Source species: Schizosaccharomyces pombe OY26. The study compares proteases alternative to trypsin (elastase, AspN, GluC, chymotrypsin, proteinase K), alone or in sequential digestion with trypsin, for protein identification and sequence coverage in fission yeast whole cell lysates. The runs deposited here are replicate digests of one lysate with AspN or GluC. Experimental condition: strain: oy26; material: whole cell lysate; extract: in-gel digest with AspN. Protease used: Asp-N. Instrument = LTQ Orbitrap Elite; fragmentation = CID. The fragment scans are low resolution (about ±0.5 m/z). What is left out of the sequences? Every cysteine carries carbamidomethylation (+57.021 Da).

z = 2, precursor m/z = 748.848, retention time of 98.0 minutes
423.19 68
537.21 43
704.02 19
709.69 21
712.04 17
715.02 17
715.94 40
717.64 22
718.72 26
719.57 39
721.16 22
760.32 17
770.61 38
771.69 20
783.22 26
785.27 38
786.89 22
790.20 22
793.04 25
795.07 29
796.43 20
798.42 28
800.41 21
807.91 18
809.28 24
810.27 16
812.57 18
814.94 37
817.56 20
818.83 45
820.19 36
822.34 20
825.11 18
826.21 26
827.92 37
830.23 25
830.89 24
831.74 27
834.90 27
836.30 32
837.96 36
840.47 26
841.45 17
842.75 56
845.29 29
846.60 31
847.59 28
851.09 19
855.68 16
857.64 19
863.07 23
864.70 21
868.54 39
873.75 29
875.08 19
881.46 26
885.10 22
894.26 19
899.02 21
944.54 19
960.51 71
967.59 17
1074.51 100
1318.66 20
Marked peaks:
423.19 y(3)
537.21 y(4)
760.32 b(7)
868.54 y(7)
960.51 b(9)
1074.51 b(10)
1318.66 b(12)
Best candidate: DLSGQKMSINPFC
P(correct): 99%
Calculated mass: 1495.6799 Da
Share of listed intensity explained: 20%
Cleavages seen: 5 of 12
Observed mass: 1495.681 Da
Order not fixed by the main ion series: D1-K6, S8-I9, P11-F12